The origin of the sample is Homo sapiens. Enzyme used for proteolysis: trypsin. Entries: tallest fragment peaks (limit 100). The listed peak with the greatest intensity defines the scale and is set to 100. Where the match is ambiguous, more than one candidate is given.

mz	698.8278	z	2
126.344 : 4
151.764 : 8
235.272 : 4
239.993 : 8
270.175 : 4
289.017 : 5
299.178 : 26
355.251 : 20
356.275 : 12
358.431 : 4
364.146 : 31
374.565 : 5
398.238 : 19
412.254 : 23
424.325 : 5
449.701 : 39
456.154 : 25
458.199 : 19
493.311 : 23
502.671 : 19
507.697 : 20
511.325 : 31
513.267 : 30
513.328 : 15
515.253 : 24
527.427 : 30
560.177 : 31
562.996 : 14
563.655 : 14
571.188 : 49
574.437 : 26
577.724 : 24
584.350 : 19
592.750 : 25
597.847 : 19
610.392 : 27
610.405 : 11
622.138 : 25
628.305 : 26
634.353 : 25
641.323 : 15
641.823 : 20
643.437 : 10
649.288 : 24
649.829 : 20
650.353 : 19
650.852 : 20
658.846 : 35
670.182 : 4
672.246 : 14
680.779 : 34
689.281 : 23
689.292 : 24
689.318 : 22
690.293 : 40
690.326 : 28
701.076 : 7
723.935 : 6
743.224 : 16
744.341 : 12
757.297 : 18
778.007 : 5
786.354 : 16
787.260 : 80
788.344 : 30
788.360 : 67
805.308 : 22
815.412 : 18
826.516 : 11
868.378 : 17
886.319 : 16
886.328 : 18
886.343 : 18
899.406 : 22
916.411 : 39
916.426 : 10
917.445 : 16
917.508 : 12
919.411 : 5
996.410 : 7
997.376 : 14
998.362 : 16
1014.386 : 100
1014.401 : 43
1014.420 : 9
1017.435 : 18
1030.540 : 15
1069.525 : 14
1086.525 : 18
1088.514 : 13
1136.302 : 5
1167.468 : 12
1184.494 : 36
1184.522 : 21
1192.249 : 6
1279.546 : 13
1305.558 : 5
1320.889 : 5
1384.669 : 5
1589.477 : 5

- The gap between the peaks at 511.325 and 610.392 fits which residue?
  With a residue mass of 99.068, valine (V) matches the gap of 99.067.

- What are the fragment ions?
  571.188 = y5; 787.260 = y7; 886.328 = y8; 1014.386 = y9; 507.697 = y9^2; 1184.494 = y11; 592.750 = y11^2; 649.288 = y12^2; 511.325 = b5; 610.392 = b6; 689.281 = y7-H3PO4; 788.360 = y8-H3PO4; 916.411 = y9-H3PO4; 515.253 = y10-H3PO4^2; 1086.525 = y11-H3PO4; 1167.468 = y11-NH3; 493.311 = b5-H2O; 398.238 = int. GIQV; 412.254 = int. LGIQ

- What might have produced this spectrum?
  VLGIQVDTDGS(ph)GR
Reliability: 95%
Alternatives: none found

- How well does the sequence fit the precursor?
  The calculated value is m/z 698.8270, and the resulting error is +1.1 ppm.

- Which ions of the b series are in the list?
  b5 and b6.

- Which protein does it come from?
  DNA replication licensing factor MCM5 (MCM5, P33992), residues 296 to 308.

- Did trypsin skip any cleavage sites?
  No missed sites.